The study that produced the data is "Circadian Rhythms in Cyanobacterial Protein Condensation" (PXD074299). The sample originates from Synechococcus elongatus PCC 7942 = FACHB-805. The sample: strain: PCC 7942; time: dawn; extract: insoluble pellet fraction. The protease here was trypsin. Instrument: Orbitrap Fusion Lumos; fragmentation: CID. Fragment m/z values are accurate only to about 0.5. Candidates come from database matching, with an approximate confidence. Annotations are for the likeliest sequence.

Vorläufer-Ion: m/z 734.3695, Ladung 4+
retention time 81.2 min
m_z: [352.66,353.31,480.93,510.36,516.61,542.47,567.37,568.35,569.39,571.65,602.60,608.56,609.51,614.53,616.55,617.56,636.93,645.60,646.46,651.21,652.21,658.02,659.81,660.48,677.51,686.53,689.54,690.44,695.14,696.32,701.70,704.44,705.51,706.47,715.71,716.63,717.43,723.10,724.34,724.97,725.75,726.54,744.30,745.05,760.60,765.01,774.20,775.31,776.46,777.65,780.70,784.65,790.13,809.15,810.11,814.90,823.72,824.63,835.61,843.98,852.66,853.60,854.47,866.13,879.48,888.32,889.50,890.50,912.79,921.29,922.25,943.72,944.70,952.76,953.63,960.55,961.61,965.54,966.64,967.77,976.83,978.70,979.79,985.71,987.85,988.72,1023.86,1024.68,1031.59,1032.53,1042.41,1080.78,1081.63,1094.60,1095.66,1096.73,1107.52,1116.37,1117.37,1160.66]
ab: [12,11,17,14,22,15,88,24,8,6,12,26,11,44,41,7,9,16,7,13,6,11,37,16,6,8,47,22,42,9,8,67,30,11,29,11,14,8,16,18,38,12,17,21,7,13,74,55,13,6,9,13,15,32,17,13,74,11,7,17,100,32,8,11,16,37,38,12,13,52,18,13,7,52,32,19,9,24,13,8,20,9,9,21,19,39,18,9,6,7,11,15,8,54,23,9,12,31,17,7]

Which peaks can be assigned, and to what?
y4 510.36
y5 +G 567.37
y6 +H 704.44
y8 +NA 889.50
y9 +A 960.55
y9²⁺ 480.93
y10 +A 1031.59
y11 +E 1160.66
y12²⁺ +E 645.60
y13²⁺ +V 695.14
y15²⁺ +EV 809.15
y16²⁺ +S 852.66
y17²⁺ +H 921.29
y17³⁺ 614.53
y18²⁺ +E 985.71
b3 +[TMT6plex]-ALQ 542.47
b4 +F 689.54
b6 +YL 965.54
b7 +E 1094.60
b8²⁺ +H 616.55
b11²⁺ +SEV 774.20
b12²⁺ +V 823.72
b13²⁺ +E 888.32
b14²⁺ +E 952.76
b16²⁺ +AA 1023.86
b17²⁺ +N 1080.78
b18²⁺ +A 1116.37
b5-NH3 835.61
y5 isotope 568.35
b4 isotope 690.44
y6 isotope 705.51
y8 isotope 890.50
y9 isotope 961.61
b6 isotope 966.64
b7 isotope 1095.66

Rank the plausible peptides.
[TMT6plex]-ALQFYLEHSEVVEEAANAHGSTFR, confident

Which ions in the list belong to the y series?
y4, y5, y6, y8, y9, y10, y11, y12, y13, y15, y16, y17 and y18.